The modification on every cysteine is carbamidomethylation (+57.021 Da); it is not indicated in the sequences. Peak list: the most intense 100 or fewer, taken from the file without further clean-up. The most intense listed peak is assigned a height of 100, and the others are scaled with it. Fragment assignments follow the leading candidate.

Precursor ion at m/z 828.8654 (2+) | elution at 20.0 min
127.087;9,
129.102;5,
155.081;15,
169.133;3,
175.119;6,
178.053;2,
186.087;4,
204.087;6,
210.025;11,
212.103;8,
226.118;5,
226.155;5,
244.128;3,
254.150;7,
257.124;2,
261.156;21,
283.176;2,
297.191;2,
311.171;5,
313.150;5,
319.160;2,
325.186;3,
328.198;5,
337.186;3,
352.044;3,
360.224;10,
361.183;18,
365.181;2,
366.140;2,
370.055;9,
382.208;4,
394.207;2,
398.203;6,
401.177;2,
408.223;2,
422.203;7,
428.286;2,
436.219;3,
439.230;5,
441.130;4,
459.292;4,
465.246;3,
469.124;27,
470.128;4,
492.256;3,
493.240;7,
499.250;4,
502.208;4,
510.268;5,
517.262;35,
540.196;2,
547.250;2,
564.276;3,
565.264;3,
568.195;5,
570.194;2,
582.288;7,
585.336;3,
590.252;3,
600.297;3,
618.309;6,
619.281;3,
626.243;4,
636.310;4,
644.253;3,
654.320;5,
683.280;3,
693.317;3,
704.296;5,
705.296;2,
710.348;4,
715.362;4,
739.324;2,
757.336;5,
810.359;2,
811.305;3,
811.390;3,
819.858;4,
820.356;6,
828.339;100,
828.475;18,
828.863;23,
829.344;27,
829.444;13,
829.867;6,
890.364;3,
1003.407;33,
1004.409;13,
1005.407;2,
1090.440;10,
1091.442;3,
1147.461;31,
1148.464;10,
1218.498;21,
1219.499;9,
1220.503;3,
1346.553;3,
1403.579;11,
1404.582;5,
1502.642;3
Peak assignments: 175.119 (y1 +R), 361.183 (y3 +GE), 590.252 (y6 +GGD), 704.296 (y7 +N), 890.364 (y9 +GE), 1003.407 (y10 +P(+15.99)), 502.208 (y10++), 1090.440 (y11 +S), 1147.461 (y12 +G), 1218.498 (y13 +A), 1346.553 (y14 +Q), 1403.579 (y15 +G), 1502.642 (y16 +V), 155.081 (b2 +GP), 254.150 (b3 +V), 311.171 (b4 +G), 439.230 (b5 +Q), 510.268 (b6 +A), 654.320 (b8 +GS), 422.203 (b5-NH3), 492.256 (b6-H2O), 493.240 (b6-NH3), 636.310 (b8-H2O), 127.087 (a2), 226.155 (a3), 283.176 (a4), 819.858 (prec-H2O++), 820.356 (prec-NH3++), 828.863 (prec++), 186.087 (int. GQ), 257.124 (int. GQA), 382.208 (int. PVGQ), 705.296 (y7 isotope), 1004.409 (y10 isotope), 1005.407 (y10 2nd isotope), 1091.442 (y11 isotope), 1148.464 (y12 isotope), 1219.499 (y13 isotope), 1220.503 (y13 2nd isotope), 1404.582 (y15 isotope)
Top candidate: GPVGQAGSP(+15.99)GENGGDGER, probability 90%
Formula: C64H101N23O29 | Calculated mass: 1655.7136 Da | Intensity explained: 42% | Bond coverage: 12 of 17 | Organism: Porites lobata | Order taken from the database: G1-P2, G10-E11, G13-D15, G16-E17

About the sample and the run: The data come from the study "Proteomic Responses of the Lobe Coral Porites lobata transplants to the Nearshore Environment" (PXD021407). Sample species: Porites lobata. Digestion: trypsin. Mass spectrometer: Q Exactive. Fragmentation method: HCD.